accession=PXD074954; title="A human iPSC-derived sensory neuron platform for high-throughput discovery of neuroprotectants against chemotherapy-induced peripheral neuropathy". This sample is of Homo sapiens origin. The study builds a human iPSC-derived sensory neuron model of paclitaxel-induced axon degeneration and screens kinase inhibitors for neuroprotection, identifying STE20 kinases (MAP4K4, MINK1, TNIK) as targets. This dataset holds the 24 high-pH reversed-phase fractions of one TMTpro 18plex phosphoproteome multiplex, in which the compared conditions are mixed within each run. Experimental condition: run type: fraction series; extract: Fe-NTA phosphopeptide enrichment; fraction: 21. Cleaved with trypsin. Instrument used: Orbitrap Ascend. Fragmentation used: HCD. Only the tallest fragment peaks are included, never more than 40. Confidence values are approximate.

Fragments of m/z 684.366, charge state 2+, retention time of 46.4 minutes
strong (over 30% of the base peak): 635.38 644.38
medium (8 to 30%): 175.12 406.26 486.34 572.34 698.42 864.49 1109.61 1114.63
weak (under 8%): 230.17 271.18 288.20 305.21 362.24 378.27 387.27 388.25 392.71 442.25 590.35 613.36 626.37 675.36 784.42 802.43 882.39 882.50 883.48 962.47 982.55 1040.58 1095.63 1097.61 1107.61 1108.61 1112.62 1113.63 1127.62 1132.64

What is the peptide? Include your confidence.
(tmtpro)-TPS(ph)PDVVLR
Estimated probability: 99%

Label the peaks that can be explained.
ion	m/z
y1	175.12
y2	288.20
y3	387.27
y4	486.34
y6	698.42
y8	962.47
b1	406.26
b5	882.39
y2-NH3	271.18
y8-H3PO4	864.49
b3-H3PO4	572.34
b5-H3PO4	784.42
b6-H3PO4	883.48
b7-H3PO4	982.55
b8-H3PO4	1095.63
a1	378.27
precursor-H3PO4^2	635.38
precursor-H2O^2	675.36
whole tag	305.21